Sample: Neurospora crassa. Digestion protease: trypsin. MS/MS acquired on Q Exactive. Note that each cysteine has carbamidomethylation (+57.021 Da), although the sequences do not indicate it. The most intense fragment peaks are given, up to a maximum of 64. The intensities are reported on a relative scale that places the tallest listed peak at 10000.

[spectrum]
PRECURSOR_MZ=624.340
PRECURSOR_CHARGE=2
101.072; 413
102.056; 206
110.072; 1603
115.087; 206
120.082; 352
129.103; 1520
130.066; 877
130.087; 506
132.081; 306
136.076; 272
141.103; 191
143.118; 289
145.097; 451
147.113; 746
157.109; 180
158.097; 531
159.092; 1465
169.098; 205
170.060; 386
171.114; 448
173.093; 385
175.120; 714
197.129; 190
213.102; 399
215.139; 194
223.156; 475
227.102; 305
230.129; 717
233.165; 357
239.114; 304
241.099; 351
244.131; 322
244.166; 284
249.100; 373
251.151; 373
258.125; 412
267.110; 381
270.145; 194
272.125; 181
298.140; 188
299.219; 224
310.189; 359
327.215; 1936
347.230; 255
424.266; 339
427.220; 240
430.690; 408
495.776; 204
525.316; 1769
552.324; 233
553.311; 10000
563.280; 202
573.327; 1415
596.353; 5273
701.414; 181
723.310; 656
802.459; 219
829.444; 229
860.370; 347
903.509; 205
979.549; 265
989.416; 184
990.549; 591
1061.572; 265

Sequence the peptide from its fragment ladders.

The neutral mass calculated from the precursor m/z 624.340 and charge 2+ is 1246.665 Da.

The y-ion series, read from the C-terminus, with a start of 19.018 (water plus a proton):
y1 147.113: +128.095 = K
y3 347.230: +200.117 = a gap, perhaps L/I + S, or T + V
y5 573.327: +226.097 = a gap, perhaps E + P
y6 701.414: +128.087 = K
y7 802.459: +101.045 = T
y8 903.509: +101.050 = T
y9 990.549: +87.040 = S
y10 1061.572: +71.023 = A
Whole peptide (MH+) minus the last y ion: 186.10 = W

Putting the steps together: WASTTK(226.097 Da)(200.117 Da)K. This is not a full sequence.

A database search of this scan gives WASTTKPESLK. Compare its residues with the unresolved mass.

The gap of 226.097 is PE, calculated 226.095.
The gap of 200.117 is SL, calculated 200.116.
Total: 1246.656 Da calculated, 1246.665 Da from the precursor.

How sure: 0.90
Fragment ions: Imm-E 102.056, y1-H2O 129.103, y1-NH3 130.087, y1 147.113, Imm-W 159.092, a2 230.129, b2 258.125, y3 347.230, y9++ 495.776, y5 573.327, y6 701.414, y7 802.459, y8 903.509, y9 990.549, y10 1061.572